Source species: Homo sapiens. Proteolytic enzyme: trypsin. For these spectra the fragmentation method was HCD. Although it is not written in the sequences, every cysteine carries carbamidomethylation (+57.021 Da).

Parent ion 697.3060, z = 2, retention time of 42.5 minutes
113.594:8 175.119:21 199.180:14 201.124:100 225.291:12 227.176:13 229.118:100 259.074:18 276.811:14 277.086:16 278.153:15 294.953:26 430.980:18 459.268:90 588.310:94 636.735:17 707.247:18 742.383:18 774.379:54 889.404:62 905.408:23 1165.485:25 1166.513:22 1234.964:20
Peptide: VEM(ox)EDWEGNLR
Conf.: 99%
Close rivals: none found
Modifications: oxidation on M3; Calculated monoisotopic mass: 1392.5980 Da; Explained intensity: 71%; Source protein: Angiopoietin-related protein 7 (ANGPTL7, O43827); Organism: Homo sapiens
Peak annotations:
ion	m/z
y1+	175.119
a2+	201.124
b2+	229.118
internal EM(ox)-H2O	259.074
internal EM(ox)	277.086
y4+	459.268
y5+	588.310
y6+	774.379
y7+	889.404
y9+	1165.485